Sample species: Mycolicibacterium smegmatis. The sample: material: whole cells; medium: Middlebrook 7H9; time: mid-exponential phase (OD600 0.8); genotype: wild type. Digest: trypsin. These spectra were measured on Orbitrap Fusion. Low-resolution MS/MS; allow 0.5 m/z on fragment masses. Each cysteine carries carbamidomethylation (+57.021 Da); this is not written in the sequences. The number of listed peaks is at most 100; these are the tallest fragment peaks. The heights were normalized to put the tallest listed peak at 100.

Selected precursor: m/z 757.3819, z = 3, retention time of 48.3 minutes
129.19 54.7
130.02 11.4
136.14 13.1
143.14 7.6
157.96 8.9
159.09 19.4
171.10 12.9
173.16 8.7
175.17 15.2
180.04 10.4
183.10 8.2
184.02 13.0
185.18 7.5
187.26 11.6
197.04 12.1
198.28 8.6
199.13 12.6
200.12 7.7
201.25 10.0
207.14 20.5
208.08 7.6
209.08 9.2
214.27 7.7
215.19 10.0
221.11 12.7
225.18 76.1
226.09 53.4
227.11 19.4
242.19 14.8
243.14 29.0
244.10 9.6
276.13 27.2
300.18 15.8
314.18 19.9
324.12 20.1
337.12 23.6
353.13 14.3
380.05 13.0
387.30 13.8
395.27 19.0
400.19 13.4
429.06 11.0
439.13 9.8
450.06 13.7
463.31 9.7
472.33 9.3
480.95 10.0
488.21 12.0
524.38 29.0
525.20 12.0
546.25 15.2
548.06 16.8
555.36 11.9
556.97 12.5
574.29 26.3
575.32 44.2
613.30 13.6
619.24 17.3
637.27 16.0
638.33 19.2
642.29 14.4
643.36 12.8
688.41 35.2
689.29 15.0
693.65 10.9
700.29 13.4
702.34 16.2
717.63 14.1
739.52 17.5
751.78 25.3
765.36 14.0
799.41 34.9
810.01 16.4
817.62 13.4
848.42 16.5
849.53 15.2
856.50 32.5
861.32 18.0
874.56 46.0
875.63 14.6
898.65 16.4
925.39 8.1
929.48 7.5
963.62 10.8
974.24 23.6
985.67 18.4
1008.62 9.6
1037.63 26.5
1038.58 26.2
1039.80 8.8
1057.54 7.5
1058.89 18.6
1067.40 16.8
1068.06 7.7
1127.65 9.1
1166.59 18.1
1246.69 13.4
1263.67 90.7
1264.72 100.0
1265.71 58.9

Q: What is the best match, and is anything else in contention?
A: HSVAELQNKPEYWLSQQGR, 99%

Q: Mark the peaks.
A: 136.14 (immonium Y); 159.09 (immonium W); 175.17 (y1); 207.14 (b2-H2O); 214.27 (y2-H2O); 215.19 (y2-NH3); 225.18 (b2); 395.27 (b4); 488.21 (y4); 524.38 (b5); 525.20 (b5 isotope); 575.32 (y5); 688.41 (y6); 689.29 (y6 isotope); 751.78 (precursor-H2O+++); 765.36 (b7); 817.62 (y13++); 848.42 (b14++); 856.50 (y7-H2O); 874.56 (y7); 875.63 (y7 isotope); 929.48 (y15-H2O++); 974.24 (y16++); 1037.63 (y8); 1067.40 (y18++); 1166.59 (y9); 1263.67 (y10)

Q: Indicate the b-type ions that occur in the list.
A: b2, b4, b5, b7 and b14.